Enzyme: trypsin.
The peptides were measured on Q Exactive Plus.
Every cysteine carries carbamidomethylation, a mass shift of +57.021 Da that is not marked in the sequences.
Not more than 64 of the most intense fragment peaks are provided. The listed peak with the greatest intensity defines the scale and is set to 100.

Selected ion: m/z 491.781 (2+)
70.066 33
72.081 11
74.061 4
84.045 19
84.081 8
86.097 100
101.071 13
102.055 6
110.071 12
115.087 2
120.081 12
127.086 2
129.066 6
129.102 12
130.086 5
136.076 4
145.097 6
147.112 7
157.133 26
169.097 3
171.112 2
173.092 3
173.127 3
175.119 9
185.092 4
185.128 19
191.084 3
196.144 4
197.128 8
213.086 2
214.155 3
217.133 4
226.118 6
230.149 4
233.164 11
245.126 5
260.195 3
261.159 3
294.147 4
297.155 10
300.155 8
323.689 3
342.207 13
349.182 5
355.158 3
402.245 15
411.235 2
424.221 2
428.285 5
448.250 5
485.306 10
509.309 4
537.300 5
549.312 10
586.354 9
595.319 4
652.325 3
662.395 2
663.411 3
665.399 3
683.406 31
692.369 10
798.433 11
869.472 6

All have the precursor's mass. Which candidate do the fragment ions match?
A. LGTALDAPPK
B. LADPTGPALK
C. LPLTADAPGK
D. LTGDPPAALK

The answer is LADPTGPALK, option B. Matches among the b and y ions: 3 for A, 12 for B, 2 for C and 4 for D.

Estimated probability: 99%
Annotation:
147.112 y(1)
260.195 y(2)
428.285 y(4)
485.306 y(5)
586.354 y(6)
683.406 y(7)
342.207 y(7) 2+
798.433 y(8)
869.472 y(9)
185.128 b(2)
300.155 b(3)
652.325 b(7)
129.102 y(1)-H2O
130.086 y(1)-NH3
665.399 y(7)-H2O
157.133 a(2)
169.097 int PA
185.092 int DP-CO
213.086 int DP
226.118 int GPA
537.300 int PTGPAL
70.066 immonium P
74.061 immonium T
84.081 immonium K-NH3
86.097 immonium L/I